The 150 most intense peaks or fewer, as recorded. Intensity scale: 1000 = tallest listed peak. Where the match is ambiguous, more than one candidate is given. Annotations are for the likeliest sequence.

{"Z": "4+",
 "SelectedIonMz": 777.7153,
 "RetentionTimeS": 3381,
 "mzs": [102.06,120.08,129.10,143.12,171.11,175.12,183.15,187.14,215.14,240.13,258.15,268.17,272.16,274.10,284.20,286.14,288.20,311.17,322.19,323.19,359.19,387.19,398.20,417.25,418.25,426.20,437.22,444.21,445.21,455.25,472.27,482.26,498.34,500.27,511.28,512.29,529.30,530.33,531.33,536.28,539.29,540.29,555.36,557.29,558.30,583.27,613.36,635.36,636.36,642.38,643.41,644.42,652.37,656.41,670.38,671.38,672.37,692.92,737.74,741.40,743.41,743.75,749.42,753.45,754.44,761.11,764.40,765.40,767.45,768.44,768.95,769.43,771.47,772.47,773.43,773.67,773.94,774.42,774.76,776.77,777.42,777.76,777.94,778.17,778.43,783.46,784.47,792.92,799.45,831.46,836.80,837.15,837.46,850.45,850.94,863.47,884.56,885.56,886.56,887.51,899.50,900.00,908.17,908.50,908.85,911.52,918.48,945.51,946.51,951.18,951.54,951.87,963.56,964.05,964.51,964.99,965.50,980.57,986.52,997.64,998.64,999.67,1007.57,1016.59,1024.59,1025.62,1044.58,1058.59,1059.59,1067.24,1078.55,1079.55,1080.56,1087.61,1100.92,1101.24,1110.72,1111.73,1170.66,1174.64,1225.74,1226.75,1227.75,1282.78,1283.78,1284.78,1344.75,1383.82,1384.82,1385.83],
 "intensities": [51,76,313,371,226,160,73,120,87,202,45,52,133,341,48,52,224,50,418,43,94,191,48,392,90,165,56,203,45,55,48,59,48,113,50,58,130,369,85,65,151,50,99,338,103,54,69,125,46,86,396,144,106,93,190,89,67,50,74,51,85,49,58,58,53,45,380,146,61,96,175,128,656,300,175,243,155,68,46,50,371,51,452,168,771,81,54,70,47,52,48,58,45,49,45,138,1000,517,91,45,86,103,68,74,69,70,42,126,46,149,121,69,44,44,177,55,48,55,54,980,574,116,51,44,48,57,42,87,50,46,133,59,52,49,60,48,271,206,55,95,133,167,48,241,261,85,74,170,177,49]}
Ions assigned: y1 +R at 175.12; y2 +L at 288.20; y4 +PL at 498.34; y5 +G at 555.36; y6 +T at 656.41; y19²⁺ at 1025.62; b9 at 945.51; b10 +L at 1058.59; b15-NH3²⁺ at 799.45; a1 at 102.06; immonium F at 120.08; b10 isotope at 1059.59
Best candidate: EHINPALGILPFQALKIAVALELTGPLLR (probable)
Mods: none | Monoisotopic mass: 3106.8271 Da | Precursor mass error: +1.6 ppm | Matched intensity: 5% | Cleavages seen: 7 of 28 | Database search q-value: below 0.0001 | Species: Akkermansia muciniphila | Neutral mass: 3106.832 Da | Stretches of unproven order: E1-I9, P11-L23, P26-L27
Probably co-isolated: GITGDILLQLLELR/2 at m/z 777.47, with b2 at 171.11; b3 at 272.16; y3 at 417.25; b5 at 444.21; y4 at 530.33; b6 at 557.29; y5 at 643.41; b7 at 670.38; y6 at 771.47; b8 at 783.46; y7 at 884.56; b9 at 911.52; y8 at 997.64; y9 at 1110.72; y10 at 1225.74; y12 at 1383.82

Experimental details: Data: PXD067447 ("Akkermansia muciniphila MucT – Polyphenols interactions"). Sample organism: Akkermansia muciniphila ATCC BAA-835. The sample: strain: MucT (ATCC BAA-835); material: cells; medium: basal medium; treatment: vehicle control; time: 21 h. For digestion, trypsin was used. The measurements used Orbitrap Exploris 480 as the mass spectrometer and HCD for fragmentation.